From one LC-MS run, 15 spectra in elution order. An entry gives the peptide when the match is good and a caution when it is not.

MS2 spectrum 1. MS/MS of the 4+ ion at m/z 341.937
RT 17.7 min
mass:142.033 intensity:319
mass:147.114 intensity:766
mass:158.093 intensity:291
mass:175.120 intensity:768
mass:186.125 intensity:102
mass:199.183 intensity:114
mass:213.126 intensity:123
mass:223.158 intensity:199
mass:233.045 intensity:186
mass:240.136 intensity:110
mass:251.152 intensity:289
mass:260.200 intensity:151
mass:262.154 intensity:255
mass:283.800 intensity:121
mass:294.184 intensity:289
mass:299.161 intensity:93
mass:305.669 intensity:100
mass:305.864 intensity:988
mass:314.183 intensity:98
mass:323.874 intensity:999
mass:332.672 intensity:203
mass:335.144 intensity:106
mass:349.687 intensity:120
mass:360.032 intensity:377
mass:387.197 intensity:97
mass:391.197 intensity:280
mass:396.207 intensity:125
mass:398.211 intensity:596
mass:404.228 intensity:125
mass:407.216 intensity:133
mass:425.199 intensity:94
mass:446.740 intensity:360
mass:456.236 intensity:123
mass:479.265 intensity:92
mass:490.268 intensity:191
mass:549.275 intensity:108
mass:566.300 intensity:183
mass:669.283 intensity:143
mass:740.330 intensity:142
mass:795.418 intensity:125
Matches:
* VKEEQK(+57.02)SANFK	doubtful
* VK(+57.02)EEQKSANFK	doubtful
* (+57.02)-VKEEQKSANFK	doubtful
Peak annotations, taking the likeliest candidate: {"y1": 147.114, "y2": 294.184, "y3-NH3": 391.197, "y5": 566.300, "y4^2": 240.136, "y5-NH3": 549.275, "y4": 479.265}

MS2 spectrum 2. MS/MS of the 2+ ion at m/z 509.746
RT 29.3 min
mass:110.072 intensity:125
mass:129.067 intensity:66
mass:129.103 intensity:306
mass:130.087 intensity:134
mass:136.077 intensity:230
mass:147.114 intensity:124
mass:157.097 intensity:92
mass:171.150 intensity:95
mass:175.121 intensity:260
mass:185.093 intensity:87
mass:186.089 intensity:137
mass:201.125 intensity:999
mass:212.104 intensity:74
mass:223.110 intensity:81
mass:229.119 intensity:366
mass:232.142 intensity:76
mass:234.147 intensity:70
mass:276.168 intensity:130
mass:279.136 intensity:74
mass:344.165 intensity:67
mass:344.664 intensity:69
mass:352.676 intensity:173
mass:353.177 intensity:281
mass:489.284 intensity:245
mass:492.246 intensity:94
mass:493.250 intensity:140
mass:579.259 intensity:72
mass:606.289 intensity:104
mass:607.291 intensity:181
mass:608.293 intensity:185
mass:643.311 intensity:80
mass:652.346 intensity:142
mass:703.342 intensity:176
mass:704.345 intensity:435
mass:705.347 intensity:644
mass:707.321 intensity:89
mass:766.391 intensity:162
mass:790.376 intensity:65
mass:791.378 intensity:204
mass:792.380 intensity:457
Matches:
* DLSPNSETR	confident
Monoisotopic mass: 1017.4727 Da
Share of listed intensity explained: 29%
Cleavage: one end was not made by the enzyme
Order not shown by the fragments: D1-L2, S6-E7
Peak annotations: {"a2": 201.125, "b2": 229.119, "y1": 175.121, "y6": 703.342, "y2": 276.168, "y5": 606.289, "y4": 492.246, "y7": 790.376}

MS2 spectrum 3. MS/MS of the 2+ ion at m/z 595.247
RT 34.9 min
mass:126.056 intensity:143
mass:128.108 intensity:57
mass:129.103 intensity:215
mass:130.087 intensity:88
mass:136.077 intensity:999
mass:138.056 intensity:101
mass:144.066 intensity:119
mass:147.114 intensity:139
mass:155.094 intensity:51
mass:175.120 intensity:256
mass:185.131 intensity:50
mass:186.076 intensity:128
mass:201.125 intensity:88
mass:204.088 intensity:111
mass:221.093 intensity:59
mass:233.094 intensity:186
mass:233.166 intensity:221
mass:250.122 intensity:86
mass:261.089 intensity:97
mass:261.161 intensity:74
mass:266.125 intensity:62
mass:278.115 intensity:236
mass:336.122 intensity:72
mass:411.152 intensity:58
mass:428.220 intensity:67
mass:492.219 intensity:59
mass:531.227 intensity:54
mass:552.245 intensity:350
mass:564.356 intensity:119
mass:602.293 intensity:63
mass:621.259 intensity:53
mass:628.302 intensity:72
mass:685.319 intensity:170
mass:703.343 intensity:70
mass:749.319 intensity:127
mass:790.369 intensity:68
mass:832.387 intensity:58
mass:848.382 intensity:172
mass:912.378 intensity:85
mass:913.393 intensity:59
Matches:
* YNYGAETN(-17.03)M(+15.99)K	leaning
Peak annotations: {"immonium Y": 136.077, "b2": 278.115, "y1-H2O": 129.103, "y8-CH4SO": 848.382, "y7-CH4SO": 685.319, "y1": 147.114, "y7": 749.319, "b2-NH3": 261.089, "y1-NH3": 130.087, "a2": 250.122, "y8": 912.378, "y6-CH4SO": 628.302, "y4-CH4SO": 428.220, "y4": 492.219, "y5": 621.259}

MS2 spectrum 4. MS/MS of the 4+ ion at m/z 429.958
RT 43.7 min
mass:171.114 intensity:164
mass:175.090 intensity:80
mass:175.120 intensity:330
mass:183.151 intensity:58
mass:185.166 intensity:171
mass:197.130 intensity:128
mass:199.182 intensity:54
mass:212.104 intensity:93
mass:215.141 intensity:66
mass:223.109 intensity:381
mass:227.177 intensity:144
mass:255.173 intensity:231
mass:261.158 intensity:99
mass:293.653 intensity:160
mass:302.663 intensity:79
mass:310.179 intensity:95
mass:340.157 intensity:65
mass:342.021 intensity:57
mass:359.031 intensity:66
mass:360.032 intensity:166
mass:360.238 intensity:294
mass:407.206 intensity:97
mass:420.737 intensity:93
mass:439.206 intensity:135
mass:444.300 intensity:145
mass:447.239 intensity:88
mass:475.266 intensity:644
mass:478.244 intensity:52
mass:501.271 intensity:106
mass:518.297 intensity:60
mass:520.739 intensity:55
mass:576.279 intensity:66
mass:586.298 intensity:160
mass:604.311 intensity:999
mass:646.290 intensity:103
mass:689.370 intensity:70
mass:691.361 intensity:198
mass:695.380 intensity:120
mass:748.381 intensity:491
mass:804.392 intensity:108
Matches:
* LKPNAGN(+0.98)GC(+57.02)DLEHYK	leaning
* LKPN(+0.98)AGNGC(+57.02)DLEHYK	doubtful
Peak annotations, taking the likeliest candidate: {"y6": 804.392, "y2": 310.179, "y3": 447.239, "y5": 689.370, "y4": 576.279}

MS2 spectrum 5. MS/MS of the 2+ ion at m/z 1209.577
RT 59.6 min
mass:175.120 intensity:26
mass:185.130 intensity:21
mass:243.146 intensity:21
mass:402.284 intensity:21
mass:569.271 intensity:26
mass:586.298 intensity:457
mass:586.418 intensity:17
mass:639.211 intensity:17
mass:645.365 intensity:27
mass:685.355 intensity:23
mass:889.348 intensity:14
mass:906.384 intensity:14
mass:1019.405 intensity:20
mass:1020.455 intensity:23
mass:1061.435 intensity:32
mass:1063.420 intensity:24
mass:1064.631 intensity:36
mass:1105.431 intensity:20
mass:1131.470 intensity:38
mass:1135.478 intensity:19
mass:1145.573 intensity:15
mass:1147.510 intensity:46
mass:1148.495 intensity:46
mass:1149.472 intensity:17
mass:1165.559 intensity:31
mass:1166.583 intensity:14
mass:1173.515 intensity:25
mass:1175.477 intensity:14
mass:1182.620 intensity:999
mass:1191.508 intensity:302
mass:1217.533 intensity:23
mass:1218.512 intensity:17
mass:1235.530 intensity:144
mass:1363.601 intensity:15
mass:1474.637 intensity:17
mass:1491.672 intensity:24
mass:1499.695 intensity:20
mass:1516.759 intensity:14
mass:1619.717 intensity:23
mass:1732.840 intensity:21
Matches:
* IAVSDAQLQQNNDEMDQDRVK as its M+1 isotope	fairly confident
Monoisotopic mass: 2416.1289 Da
Share of listed intensity explained: 6%
Order not shown by the fragments: I1-A2, V3-Q7, N11-D16, Q17-D18, R19-K21
Peak annotations: {"y5": 645.365, "y12": 1491.672, "b7": 685.355, "y13": 1619.717, "y3": 402.284, "b2": 185.130, "y12-NH3": 1474.637, "y11": 1363.601}

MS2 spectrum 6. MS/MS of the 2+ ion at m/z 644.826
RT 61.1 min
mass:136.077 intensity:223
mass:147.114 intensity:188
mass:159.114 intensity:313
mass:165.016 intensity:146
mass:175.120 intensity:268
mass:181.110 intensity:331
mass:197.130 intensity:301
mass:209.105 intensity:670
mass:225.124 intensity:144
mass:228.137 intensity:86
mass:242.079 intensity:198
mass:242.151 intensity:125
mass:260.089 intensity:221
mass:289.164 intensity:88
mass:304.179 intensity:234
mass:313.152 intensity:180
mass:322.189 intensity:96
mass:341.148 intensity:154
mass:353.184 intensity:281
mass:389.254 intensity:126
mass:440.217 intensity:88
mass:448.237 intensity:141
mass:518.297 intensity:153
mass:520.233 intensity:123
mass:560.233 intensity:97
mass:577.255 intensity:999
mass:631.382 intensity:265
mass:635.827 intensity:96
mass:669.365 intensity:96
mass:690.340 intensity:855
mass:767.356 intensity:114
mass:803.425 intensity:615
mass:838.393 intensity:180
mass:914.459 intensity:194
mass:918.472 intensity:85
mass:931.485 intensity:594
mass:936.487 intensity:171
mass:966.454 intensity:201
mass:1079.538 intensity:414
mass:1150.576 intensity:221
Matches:
* HALQAFGDC(+57.02)LR as its M+1 isotope	fairly confident
Monoisotopic mass: 1286.6190 Da
Share of listed intensity explained: 28%
Order not shown by the fragments: F6-D8, C9-L10
Peak annotations: {"b2": 209.105, "y9": 1079.538, "a2": 181.110, "y1": 175.120, "b3-H2O": 304.179, "y10": 1150.576, "y8": 966.454, "y7": 838.393, "y3": 448.237, "y6": 767.356, "b3": 322.189}

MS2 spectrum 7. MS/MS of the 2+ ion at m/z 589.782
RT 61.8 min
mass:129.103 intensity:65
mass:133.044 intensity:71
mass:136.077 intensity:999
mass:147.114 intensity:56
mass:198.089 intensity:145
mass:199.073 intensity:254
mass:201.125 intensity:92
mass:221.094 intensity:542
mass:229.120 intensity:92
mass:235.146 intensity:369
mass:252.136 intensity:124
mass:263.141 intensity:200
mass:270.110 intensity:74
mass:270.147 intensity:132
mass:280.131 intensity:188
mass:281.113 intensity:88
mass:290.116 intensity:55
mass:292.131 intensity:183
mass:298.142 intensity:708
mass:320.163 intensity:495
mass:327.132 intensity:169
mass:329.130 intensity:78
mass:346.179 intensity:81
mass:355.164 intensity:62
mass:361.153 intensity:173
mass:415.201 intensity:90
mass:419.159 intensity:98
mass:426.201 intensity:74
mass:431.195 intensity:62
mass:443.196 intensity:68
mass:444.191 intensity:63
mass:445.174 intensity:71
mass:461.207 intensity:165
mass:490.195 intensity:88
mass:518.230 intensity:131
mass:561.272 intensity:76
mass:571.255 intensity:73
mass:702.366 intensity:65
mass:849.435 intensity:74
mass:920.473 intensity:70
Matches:
* C(+57.02)PAFLC(+57.02)GPQK as its M+1 isotope	leaning
Peak annotations: {"b3": 329.130, "y7": 849.435, "a1": 133.044, "y8": 920.473, "y6": 702.366, "y1-H2O": 129.103, "y1": 147.114}

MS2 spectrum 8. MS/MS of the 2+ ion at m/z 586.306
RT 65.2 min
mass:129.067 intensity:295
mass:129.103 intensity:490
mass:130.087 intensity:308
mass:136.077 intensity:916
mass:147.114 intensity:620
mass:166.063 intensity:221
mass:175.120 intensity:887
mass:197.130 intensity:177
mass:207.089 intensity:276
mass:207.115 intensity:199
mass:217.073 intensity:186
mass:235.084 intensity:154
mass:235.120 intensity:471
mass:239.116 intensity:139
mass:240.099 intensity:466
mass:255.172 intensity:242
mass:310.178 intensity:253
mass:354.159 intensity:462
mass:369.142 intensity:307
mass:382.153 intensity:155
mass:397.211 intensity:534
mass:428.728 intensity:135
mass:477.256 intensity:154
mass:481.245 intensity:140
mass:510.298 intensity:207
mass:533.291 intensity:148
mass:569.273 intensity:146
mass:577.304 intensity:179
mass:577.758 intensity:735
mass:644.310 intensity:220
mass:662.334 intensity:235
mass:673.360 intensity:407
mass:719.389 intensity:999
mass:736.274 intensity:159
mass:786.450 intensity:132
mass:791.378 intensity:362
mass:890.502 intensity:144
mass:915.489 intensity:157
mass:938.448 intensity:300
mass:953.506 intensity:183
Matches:
* QQEIYISYK	confident
Monoisotopic mass: 1170.5921 Da
Share of listed intensity explained: 42%
Cleavage: one end was not made by the enzyme
Order not shown by the fragments: none
Peak annotations: {"immonium Y": 136.077, "y1": 147.114, "y3": 397.211, "y1-H2O": 129.103, "b2-NH3": 240.099, "y5": 673.360, "y1-NH3": 130.087, "b3-NH3": 369.142, "y2": 310.178, "b5-H2O": 644.310, "y4": 510.298, "parent-H2O^2": 577.304, "y7": 915.489, "b4-H2O": 481.245, "b2-H2O": 239.116, "y6": 786.450}

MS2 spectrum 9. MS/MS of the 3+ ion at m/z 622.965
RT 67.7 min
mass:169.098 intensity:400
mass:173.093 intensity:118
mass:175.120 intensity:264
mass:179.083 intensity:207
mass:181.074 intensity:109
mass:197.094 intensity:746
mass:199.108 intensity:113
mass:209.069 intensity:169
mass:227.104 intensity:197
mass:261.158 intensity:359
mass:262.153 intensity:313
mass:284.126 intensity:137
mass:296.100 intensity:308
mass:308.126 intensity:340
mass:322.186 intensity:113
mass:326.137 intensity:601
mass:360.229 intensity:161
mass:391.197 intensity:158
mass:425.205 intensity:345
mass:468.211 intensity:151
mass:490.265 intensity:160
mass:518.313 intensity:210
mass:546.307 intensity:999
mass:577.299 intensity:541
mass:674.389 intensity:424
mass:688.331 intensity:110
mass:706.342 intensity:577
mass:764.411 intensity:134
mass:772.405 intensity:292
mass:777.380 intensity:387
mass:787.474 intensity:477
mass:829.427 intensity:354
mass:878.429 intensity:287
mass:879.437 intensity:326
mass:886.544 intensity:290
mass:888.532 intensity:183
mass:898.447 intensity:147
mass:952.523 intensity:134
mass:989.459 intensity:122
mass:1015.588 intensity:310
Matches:
* (+42.01)-RYALPEGC(+57.02)TAESVESR	fairly confident
Monoisotopic mass: 1865.8578 Da
Share of listed intensity explained: 43%
Order not shown by the fragments: R1-L4
Peak annotations: {"b4": 546.307, "y6": 706.342, "y5": 577.299, "y7": 777.380, "b7": 829.427, "y2": 262.153, "b6": 772.405, "y8": 878.429, "y1": 175.120, "a4": 518.313, "y4": 490.265, "y3": 391.197, "int PEG": 284.126, "b8": 989.459, "b5^2": 322.186, "y6-H2O": 688.331}

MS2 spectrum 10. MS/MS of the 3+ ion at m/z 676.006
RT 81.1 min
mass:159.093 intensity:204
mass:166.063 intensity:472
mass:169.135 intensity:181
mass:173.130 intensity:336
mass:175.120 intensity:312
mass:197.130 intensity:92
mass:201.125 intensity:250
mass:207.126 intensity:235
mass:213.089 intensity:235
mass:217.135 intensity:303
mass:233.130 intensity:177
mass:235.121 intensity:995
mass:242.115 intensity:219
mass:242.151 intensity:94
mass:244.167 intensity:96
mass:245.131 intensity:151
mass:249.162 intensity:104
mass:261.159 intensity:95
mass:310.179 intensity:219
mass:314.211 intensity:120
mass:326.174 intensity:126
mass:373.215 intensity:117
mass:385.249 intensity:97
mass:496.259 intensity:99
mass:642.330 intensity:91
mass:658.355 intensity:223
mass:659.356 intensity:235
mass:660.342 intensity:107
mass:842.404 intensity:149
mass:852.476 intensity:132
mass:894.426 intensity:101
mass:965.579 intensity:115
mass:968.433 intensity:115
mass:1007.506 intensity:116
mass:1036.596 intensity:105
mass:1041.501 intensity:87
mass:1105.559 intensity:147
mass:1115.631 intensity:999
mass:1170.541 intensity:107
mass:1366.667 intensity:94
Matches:
* PYGQTLPVEGAAPHFGPC(+57.02)K	tentative
Peak annotations: {"a2": 233.130, "y7": 842.404, "b6": 660.342, "y11": 1170.541, "y13": 1366.667, "b6-H2O": 642.330, "y10": 1041.501}

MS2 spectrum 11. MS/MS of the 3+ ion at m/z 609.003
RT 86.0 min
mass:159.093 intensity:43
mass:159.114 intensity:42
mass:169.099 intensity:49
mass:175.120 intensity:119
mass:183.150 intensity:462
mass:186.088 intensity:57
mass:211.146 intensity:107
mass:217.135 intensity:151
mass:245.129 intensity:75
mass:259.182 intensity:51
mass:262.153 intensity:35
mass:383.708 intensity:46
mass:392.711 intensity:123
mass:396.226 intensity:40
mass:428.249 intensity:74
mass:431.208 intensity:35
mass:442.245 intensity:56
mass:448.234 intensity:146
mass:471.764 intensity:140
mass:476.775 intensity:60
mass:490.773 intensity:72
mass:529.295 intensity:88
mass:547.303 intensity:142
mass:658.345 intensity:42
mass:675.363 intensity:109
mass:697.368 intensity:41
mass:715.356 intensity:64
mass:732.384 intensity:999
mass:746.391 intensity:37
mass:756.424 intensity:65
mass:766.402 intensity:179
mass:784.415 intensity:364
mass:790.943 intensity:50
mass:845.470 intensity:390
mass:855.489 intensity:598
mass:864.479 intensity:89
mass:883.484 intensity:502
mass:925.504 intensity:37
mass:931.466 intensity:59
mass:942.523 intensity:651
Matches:
* PFQRPASVPIGQVWSR	confident
Monoisotopic mass: 1823.9795 Da
Share of listed intensity explained: 94%
Cleavage: one end was not made by the enzyme
Order not shown by the fragments: Q3-R4, P5-S7
Peak annotations: {"y6": 732.384, "y8": 942.523, "a8": 855.489, "b8": 883.484, "int PI-CO": 183.150, "y7": 845.470, "b7": 784.415, "b7-H2O": 766.402, "a2": 217.135, "y3": 448.234, "y4": 547.303, "y8^2": 471.764, "b7^2": 392.711, "y1": 175.120, "y5": 675.363, "int PI": 211.146, "y15^2": 864.479, "b4": 529.295, "b2": 245.129, "b9^2": 490.773, "a7": 756.424, "y6-NH3": 715.356, "int GQ": 186.088, "b8^2": 442.245, "y14^2": 790.943, "int PA": 169.099, "b7-H2O^2": 383.708, "immonium W": 159.093, "int PIGQ": 396.226, "y8-NH3": 925.504, "y2": 262.153, "y3-NH3": 431.208}

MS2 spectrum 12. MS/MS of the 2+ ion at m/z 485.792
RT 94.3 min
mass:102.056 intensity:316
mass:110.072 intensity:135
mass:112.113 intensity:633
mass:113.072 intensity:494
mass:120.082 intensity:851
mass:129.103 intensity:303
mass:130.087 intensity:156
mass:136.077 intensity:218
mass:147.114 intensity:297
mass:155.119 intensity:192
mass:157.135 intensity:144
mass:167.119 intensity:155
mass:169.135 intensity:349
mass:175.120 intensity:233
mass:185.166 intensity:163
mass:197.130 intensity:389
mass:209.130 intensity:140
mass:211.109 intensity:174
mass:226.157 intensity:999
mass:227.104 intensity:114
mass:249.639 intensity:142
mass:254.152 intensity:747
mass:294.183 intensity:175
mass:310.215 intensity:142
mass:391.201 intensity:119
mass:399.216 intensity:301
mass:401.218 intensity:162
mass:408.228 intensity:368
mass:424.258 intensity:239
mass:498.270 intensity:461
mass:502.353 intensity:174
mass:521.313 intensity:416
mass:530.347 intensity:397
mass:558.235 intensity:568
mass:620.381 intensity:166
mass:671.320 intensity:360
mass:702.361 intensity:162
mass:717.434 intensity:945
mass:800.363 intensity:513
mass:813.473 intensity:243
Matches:
* (+26.02)-LNPVINFK	fairly confident
Monoisotopic mass: 969.5648 Da
Share of listed intensity explained: 55%
Order not shown by the fragments: L1-N2
Peak annotations: {"a2": 226.157, "y6": 717.434, "immonium F": 120.082, "b2": 254.152, "a1": 112.113, "y4": 521.313, "int PV": 197.130, "y3": 408.228, "int PV-CO": 169.135, "y1-H2O": 129.103, "y1": 147.114, "int NPVI": 424.258, "y2": 294.183, "y5": 620.381, "y1-NH3": 130.087, "int PVI": 310.215, "y3-NH3": 391.201}

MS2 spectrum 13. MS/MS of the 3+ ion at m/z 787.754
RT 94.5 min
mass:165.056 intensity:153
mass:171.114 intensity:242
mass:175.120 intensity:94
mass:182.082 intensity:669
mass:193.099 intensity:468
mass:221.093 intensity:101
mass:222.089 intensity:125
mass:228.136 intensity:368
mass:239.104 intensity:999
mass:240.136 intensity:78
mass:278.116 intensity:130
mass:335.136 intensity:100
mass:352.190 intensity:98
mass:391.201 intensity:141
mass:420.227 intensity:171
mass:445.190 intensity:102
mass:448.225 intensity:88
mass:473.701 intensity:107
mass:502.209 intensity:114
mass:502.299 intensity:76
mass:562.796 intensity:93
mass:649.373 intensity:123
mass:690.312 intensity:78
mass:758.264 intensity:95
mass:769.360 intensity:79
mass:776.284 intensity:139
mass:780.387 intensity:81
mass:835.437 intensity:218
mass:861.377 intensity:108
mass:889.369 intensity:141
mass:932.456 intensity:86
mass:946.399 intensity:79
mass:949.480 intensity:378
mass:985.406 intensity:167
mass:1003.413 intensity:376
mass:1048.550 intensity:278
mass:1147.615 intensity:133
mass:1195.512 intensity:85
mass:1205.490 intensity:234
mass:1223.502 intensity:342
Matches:
* VQKPAPDFSATAVVNGEFNQLK as its M+1 isotope	fairly confident
Monoisotopic mass: 2359.2172 Da
Share of listed intensity explained: 23%
Order not shown by the fragments: V1-Q2, K3-A12, G16-E17, N19-K22
Peak annotations: {"y8": 949.480, "b2": 228.136, "y9": 1048.550, "y7": 835.437, "y10": 1147.615, "y5": 649.373, "b11-H2O^2": 562.796, "y8-NH3": 932.456, "y4": 502.299}

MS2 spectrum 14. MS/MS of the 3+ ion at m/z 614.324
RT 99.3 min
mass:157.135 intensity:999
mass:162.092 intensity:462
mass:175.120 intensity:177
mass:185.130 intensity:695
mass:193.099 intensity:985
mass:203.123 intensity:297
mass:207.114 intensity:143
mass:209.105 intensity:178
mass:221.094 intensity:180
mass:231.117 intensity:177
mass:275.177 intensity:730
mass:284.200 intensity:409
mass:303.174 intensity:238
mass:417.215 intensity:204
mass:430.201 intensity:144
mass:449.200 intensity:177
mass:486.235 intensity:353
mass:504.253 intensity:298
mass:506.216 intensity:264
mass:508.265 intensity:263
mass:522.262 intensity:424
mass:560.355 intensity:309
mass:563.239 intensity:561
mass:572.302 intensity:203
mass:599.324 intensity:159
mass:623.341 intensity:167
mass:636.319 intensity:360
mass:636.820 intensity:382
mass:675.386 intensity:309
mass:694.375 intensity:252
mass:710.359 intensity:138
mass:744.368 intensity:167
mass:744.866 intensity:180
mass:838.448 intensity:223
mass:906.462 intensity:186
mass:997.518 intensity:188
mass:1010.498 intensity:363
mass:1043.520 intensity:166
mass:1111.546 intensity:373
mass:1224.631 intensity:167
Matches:
* (+26.02)-LYNSILTGDYDSAVRK	fairly confident
Monoisotopic mass: 1839.9367 Da
Share of listed intensity explained: 29%
Order not shown by the fragments: L1-Y2, G8-D9, S12-K16
Peak annotations: {"a2": 275.177, "y10": 1111.546, "y9": 1010.498, "b4-H2O": 486.235, "y5": 560.355, "y6": 675.386, "b4": 504.253, "b2": 303.174, "y7": 838.448, "b3": 417.215, "y11": 1224.631, "b5-H2O": 599.324}

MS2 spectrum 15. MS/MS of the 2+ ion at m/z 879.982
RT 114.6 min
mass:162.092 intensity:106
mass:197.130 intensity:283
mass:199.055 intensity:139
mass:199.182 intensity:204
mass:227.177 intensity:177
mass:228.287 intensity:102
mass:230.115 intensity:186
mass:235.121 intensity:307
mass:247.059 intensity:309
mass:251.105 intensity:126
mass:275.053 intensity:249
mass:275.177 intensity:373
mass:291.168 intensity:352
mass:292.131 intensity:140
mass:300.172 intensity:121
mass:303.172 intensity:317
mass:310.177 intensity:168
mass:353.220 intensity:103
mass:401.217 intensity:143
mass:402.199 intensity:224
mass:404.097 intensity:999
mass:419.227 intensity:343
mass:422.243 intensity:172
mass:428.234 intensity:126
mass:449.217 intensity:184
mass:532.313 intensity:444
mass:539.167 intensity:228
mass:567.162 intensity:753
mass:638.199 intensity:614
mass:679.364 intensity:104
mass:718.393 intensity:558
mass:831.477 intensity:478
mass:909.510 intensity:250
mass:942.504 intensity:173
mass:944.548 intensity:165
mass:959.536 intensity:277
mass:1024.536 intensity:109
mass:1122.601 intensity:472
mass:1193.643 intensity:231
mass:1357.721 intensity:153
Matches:
* (+42.01)-FLVPHVDPFILEYK	doubtful
Peak annotations: {"a2": 275.177, "b2": 303.172, "y7": 909.510, "y2": 310.177, "y11": 1357.721, "y8": 1024.536, "a1": 162.092, "y11^2": 679.364}

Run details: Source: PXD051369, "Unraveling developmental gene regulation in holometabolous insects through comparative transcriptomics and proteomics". The sample was taken from Bombyx mori. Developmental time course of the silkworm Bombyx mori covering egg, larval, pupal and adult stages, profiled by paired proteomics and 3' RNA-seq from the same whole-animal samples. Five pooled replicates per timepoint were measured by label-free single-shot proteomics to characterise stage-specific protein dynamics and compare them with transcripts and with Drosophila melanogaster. Sample details: material: whole animal; time: egg, freshly laid (white); stage: egg. The protein sample was treated with trypsin for digestion. Tandem mass spectra were obtained on Orbitrap Exploris 480 by means of HCD fragmentation.